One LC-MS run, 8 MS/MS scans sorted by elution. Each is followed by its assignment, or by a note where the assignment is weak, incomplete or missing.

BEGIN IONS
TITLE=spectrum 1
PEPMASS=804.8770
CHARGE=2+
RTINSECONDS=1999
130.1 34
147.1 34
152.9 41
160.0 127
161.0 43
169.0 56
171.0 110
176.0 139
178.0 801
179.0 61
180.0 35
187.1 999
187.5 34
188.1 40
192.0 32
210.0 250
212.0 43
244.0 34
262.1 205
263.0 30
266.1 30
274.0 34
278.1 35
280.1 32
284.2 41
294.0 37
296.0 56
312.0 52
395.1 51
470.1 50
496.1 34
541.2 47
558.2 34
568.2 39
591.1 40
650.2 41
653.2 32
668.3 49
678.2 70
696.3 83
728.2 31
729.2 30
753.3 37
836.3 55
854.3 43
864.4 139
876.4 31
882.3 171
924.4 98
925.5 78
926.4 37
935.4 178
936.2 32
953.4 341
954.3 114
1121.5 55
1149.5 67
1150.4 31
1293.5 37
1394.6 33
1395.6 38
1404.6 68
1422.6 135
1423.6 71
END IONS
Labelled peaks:
* 187.1 = y2 +PA
* 274.0 = b3 +ESG
* 696.3 = b7
* 753.3 = b8 +G
* 882.3 = b9 +E
* 953.4 = b10 +A
* 1149.5 = b12 +PV
* 1293.5 = b14 +SG
* 1422.6 = b15 +E
* 169.0 = y2-H2O
* 678.2 = b7-H2O
* 864.4 = b9-H2O
* 935.4 = b10-H2O
* 1404.6 = b15-H2O
* 1121.5 = a12
* 954.3 = b10 iso1
* 1150.4 = b12 iso1
* 1423.6 = b15 iso1
Plausible peptides:
1. ESGALTHGEAPVSGEPA: firm

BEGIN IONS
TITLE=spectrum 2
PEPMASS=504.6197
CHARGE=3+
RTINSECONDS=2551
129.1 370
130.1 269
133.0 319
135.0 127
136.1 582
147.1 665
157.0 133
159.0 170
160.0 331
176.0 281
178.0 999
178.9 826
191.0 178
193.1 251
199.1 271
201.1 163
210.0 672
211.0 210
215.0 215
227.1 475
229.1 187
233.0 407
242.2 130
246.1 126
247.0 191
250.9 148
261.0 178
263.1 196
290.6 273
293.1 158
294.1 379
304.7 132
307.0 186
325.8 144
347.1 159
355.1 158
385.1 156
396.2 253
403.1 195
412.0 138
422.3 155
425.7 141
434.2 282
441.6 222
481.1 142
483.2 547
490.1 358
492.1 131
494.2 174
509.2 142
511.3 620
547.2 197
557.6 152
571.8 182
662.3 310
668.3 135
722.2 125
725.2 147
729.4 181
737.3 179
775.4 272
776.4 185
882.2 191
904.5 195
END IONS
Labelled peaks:
* 147.1 = y1 +K
* 347.1 = y3 +SI
* 434.2 = y4 +S
* 547.2 = y5 +L
* 662.3 = y6 +D
* 775.4 = y7 +L
* 904.5 = y8 +E
* 511.3 = b4
* 304.7 = b5^2 +P
* 737.3 = b6 +E
* 425.7 = b7^2 +L
* 483.2 = b8^2 +D
* 242.2 = y2-H2O
* 494.2 = b4-NH3
* 129.1 = a1 or y1-H2O
Plausible peptides:
1. RKPEPELDLSSIK: firm

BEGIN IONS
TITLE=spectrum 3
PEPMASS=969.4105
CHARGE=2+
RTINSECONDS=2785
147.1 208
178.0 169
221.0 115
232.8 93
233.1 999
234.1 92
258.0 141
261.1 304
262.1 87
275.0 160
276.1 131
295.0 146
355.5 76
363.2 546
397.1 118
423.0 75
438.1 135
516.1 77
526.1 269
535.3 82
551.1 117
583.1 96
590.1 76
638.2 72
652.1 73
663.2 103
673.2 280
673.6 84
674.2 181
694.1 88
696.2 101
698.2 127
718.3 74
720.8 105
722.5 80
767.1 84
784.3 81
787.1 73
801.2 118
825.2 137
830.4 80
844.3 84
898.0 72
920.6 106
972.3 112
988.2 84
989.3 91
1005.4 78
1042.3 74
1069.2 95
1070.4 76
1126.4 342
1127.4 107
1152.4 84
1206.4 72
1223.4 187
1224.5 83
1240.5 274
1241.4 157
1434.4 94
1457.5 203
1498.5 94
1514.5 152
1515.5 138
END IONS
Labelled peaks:
* 147.1 = y1 +K
* 276.1 = y2 +E
* 363.2 = y3 +S
* 526.1 = y4 +Y
* 673.2 = y5 +F
* 801.2 = y6 +Q
* 972.3 = y8 +GN
* 535.3 = y9^2 +N[Ammonia-loss]
* 1126.4 = y10 +G
* 1240.5 = y11 +N
* 1457.5 = y13 +GC[Carbamidomethyl]
* 1514.5 = y14 +G
* 261.1 = b2 +FI
* 698.2 = b6
* 258.0 = y2-H2O
* 1223.4 = y11-NH3
* 830.4 = y15-H2O^2
* 1005.4 = b10-H2O
* 233.1 = a2
* 784.3 = a7 or y6-NH3
* 1127.4 = y10 iso1
* 1224.5 = y11-NH3 iso1
* 1241.4 = y11 iso1
* 1515.5 = y14 iso1
Plausible peptides:
1. FIYGGC[Carbamidomethyl]NGN[Ammonia-loss]GNQFYSEK: tentative
2. FIYGGC[Carbamidomethyl]NGNGN[Ammonia-loss]QFYSEK: speculative
3. FIYGGC[Carbamidomethyl]NGNGNQ[Ammonia-loss]FYSEK: speculative

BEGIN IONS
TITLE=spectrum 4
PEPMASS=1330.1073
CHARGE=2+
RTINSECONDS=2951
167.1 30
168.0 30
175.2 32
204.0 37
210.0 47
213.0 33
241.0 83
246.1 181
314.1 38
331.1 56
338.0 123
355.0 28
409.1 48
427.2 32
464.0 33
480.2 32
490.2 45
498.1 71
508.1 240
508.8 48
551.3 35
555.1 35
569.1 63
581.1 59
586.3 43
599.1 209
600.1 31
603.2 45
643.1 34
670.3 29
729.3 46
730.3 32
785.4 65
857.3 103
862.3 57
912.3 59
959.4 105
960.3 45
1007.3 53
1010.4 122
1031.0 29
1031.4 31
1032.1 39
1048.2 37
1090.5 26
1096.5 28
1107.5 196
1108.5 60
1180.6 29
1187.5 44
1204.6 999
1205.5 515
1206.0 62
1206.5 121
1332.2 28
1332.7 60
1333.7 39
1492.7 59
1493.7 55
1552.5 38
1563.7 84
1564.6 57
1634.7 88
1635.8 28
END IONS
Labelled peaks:
* 175.2 = y1 +R
* 246.1 = y2 +A
* 586.3 = y6
* 643.1 = y7 +G
* 785.4 = y9 +AA
* 1010.4 = y12 +PGA
* 1107.5 = y13 +P
* 1204.6 = y14 +P
* 1332.7 = y15 +K
* 1492.7 = y16 +C[Carbamidomethyl]
* 1563.7 = y17 +A
* 1634.7 = y18 +A
* 1031.0 = y22^2
* 241.0 = b2 +C[Pyro-carbamidomethyl]P
* 338.0 = b3 +P
* 498.1 = b4 +C[Carbamidomethyl]
* 599.1 = b5 +T
* 912.3 = b8 +PES
* 1096.5 = b10 +LA
* 1552.5 = b14
* 569.1 = y6-NH3
* 1090.5 = y13-NH3
* 1187.5 = y14-NH3
* 581.1 = b5-H2O
* 1007.3 = b9-H2O
* 213.0 = a2
* 600.1 = b5 iso1
* 1108.5 = y13 iso1
* 1205.5 = y14 iso1
* 1333.7 = y15 iso1
* 1493.7 = y16 iso1
* 1564.6 = y17 iso1
* 1635.8 = y18 iso1
Plausible peptides:
1. C[Pyro-carbamidomethyl]PPC[Carbamidomethyl]TPESLAAC[Carbamidomethyl]KPPPGAAAGPAGDAR: fair

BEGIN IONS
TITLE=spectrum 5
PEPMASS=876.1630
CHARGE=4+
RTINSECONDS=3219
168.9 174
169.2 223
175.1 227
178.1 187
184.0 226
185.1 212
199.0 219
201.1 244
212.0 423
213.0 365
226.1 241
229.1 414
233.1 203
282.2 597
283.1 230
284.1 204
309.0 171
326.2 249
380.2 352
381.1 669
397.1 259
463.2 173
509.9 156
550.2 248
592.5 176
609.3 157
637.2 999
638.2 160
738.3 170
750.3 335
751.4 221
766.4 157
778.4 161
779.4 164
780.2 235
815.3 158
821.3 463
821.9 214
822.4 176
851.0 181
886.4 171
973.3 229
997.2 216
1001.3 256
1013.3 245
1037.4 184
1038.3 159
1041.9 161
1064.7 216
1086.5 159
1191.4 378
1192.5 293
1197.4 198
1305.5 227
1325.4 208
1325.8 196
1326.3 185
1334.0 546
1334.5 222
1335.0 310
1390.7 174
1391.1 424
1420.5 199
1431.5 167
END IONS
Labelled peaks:
* 175.1 = y1 +R
* 463.2 = y3 +C[Carbamidomethyl]Q
* 550.2 = y4 +S
* 637.2 = y5 +S
* 750.3 = y6 +L
* 821.3 = y7 +A
* 1420.5 = y13
* 766.4 = y14^2 +Q[Ammonia-loss]
* 1305.5 = y23^2
* 1334.0 = y24^2 +G
* 1390.7 = y25^2 +I
* 229.1 = b2 +NN
* 326.2 = b3 +P
* 397.1 = b4 +A
* 609.3 = b6 +IV
* 778.4 = b15^2
* 1041.9 = b19^2
* 212.0 = b2-NH3
* 309.0 = b3-NH3
* 380.2 = b4-NH3
* 851.0 = b16-H2O^2
* 201.1 = a2
* 1191.4 = y11 or y21^2
* 638.2 = y5 iso1
Plausible peptides:
1. NNPAIVIIGNNGQIHYDHQ[Ammonia-loss]NDGANQALSSC[Carbamidomethyl]QR: speculative
2. NNPAIVIIGN[Ammonia-loss]NGQIHYDHQNDGANQALSSC[Carbamidomethyl]QR: speculative
3. NNPAIVIIGNN[Ammonia-loss]GQIHYDHQNDGANQALSSC[Carbamidomethyl]QR: speculative
4. NNPAIVIIGNNGQ[Ammonia-loss]IHYDHQNDGANQALSSC[Carbamidomethyl]QR: speculative

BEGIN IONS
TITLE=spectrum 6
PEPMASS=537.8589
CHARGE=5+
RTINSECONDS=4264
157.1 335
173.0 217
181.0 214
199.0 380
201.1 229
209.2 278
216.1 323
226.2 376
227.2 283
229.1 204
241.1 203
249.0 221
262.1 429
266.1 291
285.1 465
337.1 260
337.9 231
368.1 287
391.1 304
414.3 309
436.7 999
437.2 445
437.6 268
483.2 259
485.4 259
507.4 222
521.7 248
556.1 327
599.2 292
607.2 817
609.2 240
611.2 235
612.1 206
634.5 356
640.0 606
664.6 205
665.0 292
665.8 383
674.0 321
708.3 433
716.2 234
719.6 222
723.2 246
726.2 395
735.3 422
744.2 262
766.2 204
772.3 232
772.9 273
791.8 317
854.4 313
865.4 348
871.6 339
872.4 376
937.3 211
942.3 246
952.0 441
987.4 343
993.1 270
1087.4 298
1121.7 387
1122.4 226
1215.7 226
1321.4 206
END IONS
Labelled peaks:
* 262.1 = y2 +DK
* 391.1 = y3 +E
* 607.2 = y5 +SE
* 735.3 = y6 +K
* 368.1 = y6^2
* 987.4 = y8 +DH
* 1215.7 = y10 +DL
* 665.0 = y11^2 +L
* 634.5 = y16^3
* 772.3 = y19^3 +EFH
* 157.1 = b1 +[Carbamyl]-L
* 483.2 = b4-H2O
* 216.1 = a2
* 436.7 = b7^2 or y7^2
* 854.4 = b7-H2O or y7-H2O
* 872.4 = y7 or b7
Plausible peptides:
1. [Carbamyl]-LSQEFHSLEDKLDLDHKSEEDK: fair

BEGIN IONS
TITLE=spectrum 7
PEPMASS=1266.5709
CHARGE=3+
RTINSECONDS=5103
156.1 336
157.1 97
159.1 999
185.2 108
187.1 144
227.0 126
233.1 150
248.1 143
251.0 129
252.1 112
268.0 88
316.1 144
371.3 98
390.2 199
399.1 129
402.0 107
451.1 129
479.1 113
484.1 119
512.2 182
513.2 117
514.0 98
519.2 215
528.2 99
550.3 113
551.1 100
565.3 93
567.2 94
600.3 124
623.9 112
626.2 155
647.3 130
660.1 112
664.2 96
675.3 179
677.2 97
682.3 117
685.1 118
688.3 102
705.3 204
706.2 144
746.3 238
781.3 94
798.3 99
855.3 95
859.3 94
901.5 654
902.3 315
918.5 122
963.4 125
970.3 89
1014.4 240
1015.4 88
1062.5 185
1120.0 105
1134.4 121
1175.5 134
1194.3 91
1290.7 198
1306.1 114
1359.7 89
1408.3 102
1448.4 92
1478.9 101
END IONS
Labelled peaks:
* 156.1 = y1 +H
* 227.0 = y2 +A
* 390.2 = y3 +Y
* 519.2 = y4 +E
* 705.3 = y5 +W
* 901.5 = y7 +PV
* 1014.4 = y8 +L
* 565.3 = y9^2 +D
* 600.3 = b6
* 1359.7 = b13-NH3
* 159.1 = W immonium
* 902.3 = y7 iso1
* 1015.4 = y8 iso1
Plausible peptides:
1. GAWPSTLLSVQHVIDC[Carbamidomethyl]GDAGSC[Carbamidomethyl]EGGNDLPVWEYAH: good

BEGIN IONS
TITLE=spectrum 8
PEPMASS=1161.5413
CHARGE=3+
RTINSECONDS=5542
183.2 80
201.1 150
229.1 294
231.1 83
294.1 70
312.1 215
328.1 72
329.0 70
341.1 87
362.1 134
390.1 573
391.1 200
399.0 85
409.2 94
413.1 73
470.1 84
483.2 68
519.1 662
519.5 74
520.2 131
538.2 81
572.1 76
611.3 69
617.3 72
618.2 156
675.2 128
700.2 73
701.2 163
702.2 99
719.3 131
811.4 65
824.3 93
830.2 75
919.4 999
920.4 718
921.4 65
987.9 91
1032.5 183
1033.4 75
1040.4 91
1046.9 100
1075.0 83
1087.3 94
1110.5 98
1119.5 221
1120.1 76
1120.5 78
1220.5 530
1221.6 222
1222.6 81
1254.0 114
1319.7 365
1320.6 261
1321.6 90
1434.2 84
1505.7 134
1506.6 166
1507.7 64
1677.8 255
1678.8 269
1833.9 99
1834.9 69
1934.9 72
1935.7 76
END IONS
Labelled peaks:
* 409.2 = y3 +SFR
* 538.2 = y4 +E
* 675.2 = y5 +H
* 919.4 = y7 +PF
* 1032.5 = y8 +L
* 1119.5 = y9 +S
* 1220.5 = y10 +T
* 1319.7 = y11 +V
* 1505.7 = y13 +SV
* 1677.8 = y15 +GD
* 1833.9 = y17 +GV
* 1934.9 = y18 +T
* 1075.0 = y21^2 +AAA
* 1110.5 = y22^2 +A
* 1254.0 = y25^2 +GTE
* 390.1 = b3 +C[Pyro-carbamidomethyl]FV
* 519.1 = b4 +E
* 618.2 = b5 +V
* 719.3 = b6 +T
* 701.2 = b6-H2O
* 362.1 = a3
* 391.1 = b3 iso1
* 920.4 = y7 iso1
* 1033.4 = y8 iso1
* 1221.6 = y10 iso1
* 1320.6 = y11 iso1
* 1678.8 = y15 iso1
* 1834.9 = y17 iso1
* 1935.7 = y18 iso1
Plausible peptides:
1. C[Pyro-carbamidomethyl]FVEVTEEGTEAAAATGVGDSVVTSLPFHESFR: fair

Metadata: Protease: trypsin. Tandem mass spectra were obtained by HCD. Fragment m/z values are accurate only to about 0.5.